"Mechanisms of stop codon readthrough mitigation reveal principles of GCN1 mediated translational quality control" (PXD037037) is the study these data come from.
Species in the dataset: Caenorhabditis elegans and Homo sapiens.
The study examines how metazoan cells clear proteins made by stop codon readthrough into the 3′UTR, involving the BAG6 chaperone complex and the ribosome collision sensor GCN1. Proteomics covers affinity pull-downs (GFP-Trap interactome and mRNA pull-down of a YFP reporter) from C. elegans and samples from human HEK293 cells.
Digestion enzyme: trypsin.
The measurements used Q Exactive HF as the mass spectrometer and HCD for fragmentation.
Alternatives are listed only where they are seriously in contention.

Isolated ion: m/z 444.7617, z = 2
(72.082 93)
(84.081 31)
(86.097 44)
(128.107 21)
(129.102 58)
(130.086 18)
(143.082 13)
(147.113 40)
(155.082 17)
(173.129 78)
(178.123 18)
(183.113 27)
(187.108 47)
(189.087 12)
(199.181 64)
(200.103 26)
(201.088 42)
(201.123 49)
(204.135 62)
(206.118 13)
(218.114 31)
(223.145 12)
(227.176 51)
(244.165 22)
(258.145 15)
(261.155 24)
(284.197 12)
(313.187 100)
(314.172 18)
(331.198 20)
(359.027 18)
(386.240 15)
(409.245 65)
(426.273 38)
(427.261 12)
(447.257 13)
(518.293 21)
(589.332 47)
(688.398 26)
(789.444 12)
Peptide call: VTVAAK(+58.01)NK (confidence 75%); or none of these (confidence 25%)
Neutral mass: 887.509 Da
Peak annotations:
immonium V	72.08
immonium K-NH3	84.08
y1-H2O	129.10
y1-NH3	130.09
y1	147.11
a2	173.13
b2-H2O	183.11
b2	201.12
y2	261.16
y3	447.26
y4	518.29
y5	589.33
y6	688.40
y7	789.44